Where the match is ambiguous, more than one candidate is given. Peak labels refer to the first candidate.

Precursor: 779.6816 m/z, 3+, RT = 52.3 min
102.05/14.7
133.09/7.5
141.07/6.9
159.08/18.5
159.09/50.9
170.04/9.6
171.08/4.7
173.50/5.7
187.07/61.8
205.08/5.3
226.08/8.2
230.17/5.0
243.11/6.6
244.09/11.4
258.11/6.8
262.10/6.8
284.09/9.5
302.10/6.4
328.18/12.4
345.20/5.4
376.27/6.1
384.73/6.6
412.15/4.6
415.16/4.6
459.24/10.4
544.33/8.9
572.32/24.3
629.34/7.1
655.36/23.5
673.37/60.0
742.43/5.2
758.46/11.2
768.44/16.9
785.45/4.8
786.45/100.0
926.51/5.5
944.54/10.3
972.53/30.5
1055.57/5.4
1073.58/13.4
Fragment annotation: 205.08 -> y2 | 262.10 -> y3 | 345.20 -> b1 | 459.24 -> b2 | 572.32 -> b3 | 673.37 -> b4 | 786.45 -> b5 | 972.53 -> b6 | 1073.58 -> b7 | 187.07 -> y2-18 | 244.09 -> y3-18 | 655.36 -> b4-18 | 768.44 -> b5-18 | 1055.57 -> b7-18 | 544.33 -> a3 | 758.46 -> a5 | 944.54 -> a6 | 243.11 -> int(NQ) | 258.11 -> int(AGE) | 284.09 -> int(GDE-18) | 302.10 -> int(GDE) | 415.16 -> int(NQGD) | 102.05 -> Imm-E | 159.09 -> Imm-W | 230.17 -> intact tag
Peptide call: [TMT6plex]-DNLTLWTSENQGDEGDAGEG
Conf.: 90%
Competing matches: none in contention
Mods: a TMT 6/10/11-plex tag on the N-terminus
Chemical formula: C93[13C]4H146N25[15N]O41
Calculated mass: 2336.0243 Da
Share of listed intensity explained: 82%
Backbone bonds with an ion: 9 of 19
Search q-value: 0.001
Protein: 14-3-3 protein beta/alpha (YWHAB, P31946)
Termini: one end was not made by the enzyme

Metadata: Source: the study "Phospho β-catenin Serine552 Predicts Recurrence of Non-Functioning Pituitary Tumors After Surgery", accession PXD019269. Source species: Homo sapiens. Sample conditions: material: pituitary tumour tissue; clinical group: non-functioning pituitary tumour; extract: TiO2 phosphopeptide enrichment; tmt channels: non-invasive/non-recurrent (126), invasive (127, 129), recurrent (130); fraction: bRPLC fraction 12. Enzyme used for proteolysis: trypsin. The mass spectrometer used was LTQ Orbitrap, with HCD as the fragmentation method.